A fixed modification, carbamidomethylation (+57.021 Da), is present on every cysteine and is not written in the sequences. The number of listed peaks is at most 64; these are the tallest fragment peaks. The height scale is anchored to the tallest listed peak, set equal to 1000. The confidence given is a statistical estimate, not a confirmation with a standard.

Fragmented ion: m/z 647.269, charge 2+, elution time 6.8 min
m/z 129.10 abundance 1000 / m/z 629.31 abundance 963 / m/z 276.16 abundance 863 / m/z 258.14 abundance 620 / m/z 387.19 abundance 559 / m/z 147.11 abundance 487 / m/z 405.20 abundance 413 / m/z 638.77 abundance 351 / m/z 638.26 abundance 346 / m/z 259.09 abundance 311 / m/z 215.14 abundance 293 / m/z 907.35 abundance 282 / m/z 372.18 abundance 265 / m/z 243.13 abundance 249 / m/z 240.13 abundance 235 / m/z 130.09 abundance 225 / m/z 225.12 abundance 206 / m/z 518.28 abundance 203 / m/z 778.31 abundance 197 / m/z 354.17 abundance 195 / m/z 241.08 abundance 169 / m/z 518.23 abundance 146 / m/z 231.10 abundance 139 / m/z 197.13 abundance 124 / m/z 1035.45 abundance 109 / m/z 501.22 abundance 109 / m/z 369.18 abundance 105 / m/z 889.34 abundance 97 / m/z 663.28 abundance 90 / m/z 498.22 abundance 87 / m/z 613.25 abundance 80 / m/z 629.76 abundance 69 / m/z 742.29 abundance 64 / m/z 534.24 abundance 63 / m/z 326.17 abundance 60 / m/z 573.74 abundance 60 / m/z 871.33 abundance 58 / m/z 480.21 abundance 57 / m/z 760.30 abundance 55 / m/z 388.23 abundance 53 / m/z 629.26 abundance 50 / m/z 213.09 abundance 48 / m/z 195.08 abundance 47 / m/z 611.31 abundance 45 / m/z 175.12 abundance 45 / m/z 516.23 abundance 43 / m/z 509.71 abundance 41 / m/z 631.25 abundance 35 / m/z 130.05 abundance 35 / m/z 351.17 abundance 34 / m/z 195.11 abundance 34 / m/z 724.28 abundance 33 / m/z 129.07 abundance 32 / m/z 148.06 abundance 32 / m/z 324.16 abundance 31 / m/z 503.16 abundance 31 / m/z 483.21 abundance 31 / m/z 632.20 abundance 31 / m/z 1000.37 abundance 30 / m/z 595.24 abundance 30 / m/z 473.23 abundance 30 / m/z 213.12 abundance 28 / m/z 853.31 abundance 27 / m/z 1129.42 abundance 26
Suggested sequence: EEDEEKEEEK (confidence 75%); another sequence or form (confidence 25%)
Fragment annotation: y1-H2O (129.10), y2 (276.16), y2-H2O (258.14), y3-H2O (387.19), y1 (147.11), y3 (405.20), precursor-H2O 2+ iso1 (638.77), precursor-H2O 2+ (638.26), b2 (259.09), y1-NH3 (130.09), b2-H2O (241.08), y8 2+ (518.23), a2 (231.10), y8 (1035.45), b7 (889.34), b6-H2O (742.29), y4 (534.24), y9-H2O 2+ (573.74), b7-H2O (871.33), b6 (760.30), y4-H2O (516.23), y8-NH3 2+ (509.71), b4 (503.16), b5 (632.20), b8-H2O (1000.37), b9-H2O (1129.42)

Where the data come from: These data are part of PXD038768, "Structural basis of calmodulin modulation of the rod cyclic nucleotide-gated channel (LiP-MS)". In terms of species, the sample is from Bos taurus. Experimental condition: material: rod outer segment membranes. Enzyme: trypsin. Spectra were acquired by HCD fragmentation; the instrument was Orbitrap Exploris 480.